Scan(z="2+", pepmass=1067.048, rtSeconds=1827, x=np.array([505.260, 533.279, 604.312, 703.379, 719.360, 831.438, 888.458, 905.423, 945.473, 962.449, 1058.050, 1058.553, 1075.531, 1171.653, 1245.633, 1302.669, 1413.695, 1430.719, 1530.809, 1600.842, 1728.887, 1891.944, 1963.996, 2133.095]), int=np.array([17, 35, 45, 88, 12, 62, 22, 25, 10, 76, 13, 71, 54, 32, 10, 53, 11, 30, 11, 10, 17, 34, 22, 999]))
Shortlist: {"AVAYGAAVQGGILGGEQDDLTK": "very strong"}
Mods: none
Theoretical neutral mass: 2132.0750 Da
Intensity explained: 97%
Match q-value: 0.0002
Stretches of unproven order: A1-A3, G5-A6, G15-E16, Q17-K22
Annotated peaks: b6 at 533.279, b7 at 604.312, b8 at 703.379, y6 at 719.360, b9 at 831.438, b10 at 888.458, y8 at 905.423, b11 at 945.473, y9 at 962.449, precursor-H2O++ at 1058.050, b12 at 1058.553, y10 at 1075.531, b13 at 1171.653, y12 at 1245.633, y13 at 1302.669, y14-NH3 at 1413.695, y14 at 1430.719, y16 at 1600.842, y18 at 1728.887, y19 at 1891.944, precursor at 2133.095

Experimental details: The sample was prepared from Phytophthora nicotianae. Sample details: material: zoospore flagella membrane fraction; time: zoospore stage; medium: V8 liquid medium, then 2% water agar for 7 days, zoospores released in water; extract: membrane-enriched (Mem-PER), SDS-PAGE gel band in-gel tryptic digest. enzyme=trypsin. Instrument of acquisition: timsTOF Pro.